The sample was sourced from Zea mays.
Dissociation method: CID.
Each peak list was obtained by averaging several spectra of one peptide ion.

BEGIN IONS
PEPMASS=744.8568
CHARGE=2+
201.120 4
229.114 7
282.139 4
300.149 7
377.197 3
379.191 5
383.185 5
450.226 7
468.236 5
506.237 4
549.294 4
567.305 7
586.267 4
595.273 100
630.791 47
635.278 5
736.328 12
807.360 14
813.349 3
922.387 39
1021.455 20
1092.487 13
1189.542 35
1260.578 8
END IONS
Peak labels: [(377.197, "y(3) +TEK"), (506.237, "y(4) +E"), (635.278, "y(5) +E"), (736.328, "y(6) +T"), (807.360, "y(7) +A"), (922.387, "y(8) +D"), (1021.455, "y(9) +V"), (1092.487, "y(10) +A"), (1189.542, "y(11) +P"), (595.273, "y(11)++"), (1260.578, "y(12) +A"), (630.791, "y(12)++"), (229.114, "b(2) +EV"), (300.149, "b(3) +A"), (468.236, "b(5) +PA"), (567.305, "b(6) +V"), (586.267, "y(11)-H2O++"), (282.139, "b(3)-H2O"), (379.191, "b(4)-H2O"), (450.226, "b(5)-H2O"), (549.294, "b(6)-H2O"), (201.120, "a(2)"), (383.185, "int. PAVD")]
Peptide: EVAPAVDATEETEK
Confidence: almost certain
Modified residues: none
Monoisotopic mass: 1487.6991 Da
Bond coverage: 10 of 13